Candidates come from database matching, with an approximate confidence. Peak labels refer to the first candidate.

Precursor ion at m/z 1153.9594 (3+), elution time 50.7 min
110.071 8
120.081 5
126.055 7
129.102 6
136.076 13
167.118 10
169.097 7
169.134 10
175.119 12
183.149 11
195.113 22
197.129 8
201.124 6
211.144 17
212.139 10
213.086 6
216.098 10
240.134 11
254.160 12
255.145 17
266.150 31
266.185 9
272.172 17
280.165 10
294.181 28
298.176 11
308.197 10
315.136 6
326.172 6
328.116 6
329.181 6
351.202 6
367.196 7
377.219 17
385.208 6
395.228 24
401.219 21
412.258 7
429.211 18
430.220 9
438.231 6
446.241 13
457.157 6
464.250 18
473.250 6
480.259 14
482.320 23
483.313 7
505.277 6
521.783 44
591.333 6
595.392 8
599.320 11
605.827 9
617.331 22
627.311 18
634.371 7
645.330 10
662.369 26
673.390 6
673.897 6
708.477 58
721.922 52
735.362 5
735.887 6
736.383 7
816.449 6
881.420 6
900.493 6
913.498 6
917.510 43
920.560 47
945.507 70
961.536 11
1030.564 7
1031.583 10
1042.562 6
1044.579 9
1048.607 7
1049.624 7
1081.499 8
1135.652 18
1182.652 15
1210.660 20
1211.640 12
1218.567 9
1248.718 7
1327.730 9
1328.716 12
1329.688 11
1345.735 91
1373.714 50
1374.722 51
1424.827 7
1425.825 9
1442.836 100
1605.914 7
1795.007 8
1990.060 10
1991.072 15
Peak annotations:
- y13, 1442.836
- b8, 945.507
- y6, 708.477
- y13++, 721.922
- b12 M+1, 1374.722
- b12, 1373.714
- y8, 920.560
- b9++, 521.783
- a8, 917.510
- int. PPA, 266.150
- int. PPV, 294.181
- b6, 662.369
- int. PPVT, 395.228
- int. PP, 195.113
- b11, 1210.660
- y10, 1135.652
- b8-H2O++, 464.250
- int. PPAY, 429.211
- int. PL, 211.144
- y2, 272.172
- y2-NH3, 255.145
- a11, 1182.652
- immonium Y, 136.076
- b2, 254.160
- y1, 175.119
- int. PVT, 298.176
- int. PL-CO, 183.149
- int. PP-CO, 167.118
- int. PV-CO, 169.134
- int. PPL, 308.197
- y9-NH3, 1031.583
- int. SQ, 216.098
- int. PVT-H2O, 280.165
- b11++, 605.827
- y13-NH3, 1425.825
- int. PV, 197.129
- y5, 595.392
- immonium H, 110.071
- y11, 1248.718
- y9, 1048.607
- y13-H2O, 1424.827
- y7++, 412.258
- b13++ M+1, 736.383
- y14, 1605.914
- int. AP, 169.097
- b9, 1042.562
- int. TV, 201.124
- int. PDL, 326.172
- int. PVTS, 385.208
- int. PD, 213.086
- b13++, 735.887
- y12++ M+1, 673.897
- y12++, 673.390
- b8++, 473.250
- int. LSQ, 329.181
- b5, 591.333
Rank 1: RPHTVAPWPPAYPPVTSYPPLSQPDLLPIPR, probability 0.99
Calculated mass: 3458.8503 Da | Explained intensity: 67% | Backbone bonds with an ion: 20 of 30 | Neutral mass: 3458.856 Da | Order not fixed by the main ion series: R1-P2, H3-V5, P7-W8, P10-A11, P14-S17, L27-I29

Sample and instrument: The sample: run type: standard. Fragmentation: HCD. Material: synthetic peptides.